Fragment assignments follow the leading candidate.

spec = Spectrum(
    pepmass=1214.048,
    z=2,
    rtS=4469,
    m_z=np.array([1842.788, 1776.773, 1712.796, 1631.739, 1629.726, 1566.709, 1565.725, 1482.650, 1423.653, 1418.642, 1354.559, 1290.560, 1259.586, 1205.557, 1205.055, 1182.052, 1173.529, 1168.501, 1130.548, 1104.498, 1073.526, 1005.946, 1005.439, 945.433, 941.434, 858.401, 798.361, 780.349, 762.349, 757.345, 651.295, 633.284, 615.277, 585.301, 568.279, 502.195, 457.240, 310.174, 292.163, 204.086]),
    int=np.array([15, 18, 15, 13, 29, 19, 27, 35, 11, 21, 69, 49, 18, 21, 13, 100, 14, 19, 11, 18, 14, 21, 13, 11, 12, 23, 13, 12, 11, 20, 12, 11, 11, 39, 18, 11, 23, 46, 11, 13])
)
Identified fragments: [(310.174, "y2"), (457.240, "y3"), (585.301, "y4"), (757.345, "y6"), (858.401, "y7"), (1005.439, "y8"), (1168.501, "y9"), (1354.559, "y11"), (1482.650, "y12"), (1629.726, "y13"), (1776.773, "y14"), (1005.946, "y16++"), (651.295, "b6"), (798.361, "b7"), (945.433, "b8"), (1073.526, "b9"), (1130.548, "b10"), (1259.586, "b11"), (1842.788, "b16"), (292.163, "y2-H2O"), (568.279, "y4-NH3"), (941.434, "y8-CH4SO"), (1104.498, "y9-CH4SO"), (1290.560, "y11-CH4SO"), (1565.725, "y13-CH4SO"), (1712.796, "y14-CH4SO"), (633.284, "b6-H2O"), (780.349, "b7-H2O"), (1205.055, "prec-H2O++"), (1205.557, "prec-H2O++ iso1")]
Putative IDs:
#1 LSTDSFFFKGEYM[Oxidation]TGDQFYK, confident, 99%
Modified residues: oxidation on M13
Molecular formula: C113H155N23O35S
Calculated monoisotopic mass: 2426.0777 Da
Backbone bonds with an ion: 13 of 19
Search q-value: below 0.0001
Neutral mass: 2426.081 Da
Residues whose order the peaks leave open: L1-D4, S5-F6, G15-D16, Y19-K20

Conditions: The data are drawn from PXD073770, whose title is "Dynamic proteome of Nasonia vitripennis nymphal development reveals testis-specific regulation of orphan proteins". Sample from Nasonia vitripennis. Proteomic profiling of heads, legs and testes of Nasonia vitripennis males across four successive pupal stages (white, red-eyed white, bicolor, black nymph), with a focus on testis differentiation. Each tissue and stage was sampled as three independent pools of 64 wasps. The proteins underwent trypsin digestion. Source instrument: Q Exactive HF.